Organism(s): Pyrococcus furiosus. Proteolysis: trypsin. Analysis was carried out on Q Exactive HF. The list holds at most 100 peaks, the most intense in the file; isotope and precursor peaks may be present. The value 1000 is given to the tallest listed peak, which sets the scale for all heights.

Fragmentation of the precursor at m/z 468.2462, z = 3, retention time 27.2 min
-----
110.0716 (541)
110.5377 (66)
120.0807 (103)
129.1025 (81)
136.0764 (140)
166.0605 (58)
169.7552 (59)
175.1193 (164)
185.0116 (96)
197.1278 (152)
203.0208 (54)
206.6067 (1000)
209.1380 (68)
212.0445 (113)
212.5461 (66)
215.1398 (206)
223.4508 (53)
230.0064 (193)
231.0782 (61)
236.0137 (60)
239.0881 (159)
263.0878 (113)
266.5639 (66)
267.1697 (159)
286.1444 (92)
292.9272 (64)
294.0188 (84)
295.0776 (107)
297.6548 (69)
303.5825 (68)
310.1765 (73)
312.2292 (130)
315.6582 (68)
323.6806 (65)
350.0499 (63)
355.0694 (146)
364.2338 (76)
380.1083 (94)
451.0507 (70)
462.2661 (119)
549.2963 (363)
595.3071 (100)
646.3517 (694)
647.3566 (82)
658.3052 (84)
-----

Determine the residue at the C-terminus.
Arginine (R)

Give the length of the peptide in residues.
Length: 12 residues.

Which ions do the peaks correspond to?
175.12 -> y1, 462.27 -> y4, 549.30 -> y5, 646.35 -> y6, 323.68 -> y6^2, 295.08 -> b2, 658.31 -> b5, 231.08 -> b2-CH4SO, 364.23 -> internal IIH, 110.07 -> Imm-H, 647.36 -> y6 isotope

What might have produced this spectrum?
1. M[Oxidation]M[Oxidation]IIHVPSSVTR	confident

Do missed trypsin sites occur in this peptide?
Zero missed sites.

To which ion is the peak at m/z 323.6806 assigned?
Peak at m/z 323.6806, assigned y6^2: the last 6 residues (PSSVTR), charge 2+.

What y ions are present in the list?
y1, y4, y5 and y6.

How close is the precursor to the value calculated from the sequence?
The m/z calculates to 468.2442, so the error is +4.2 ppm.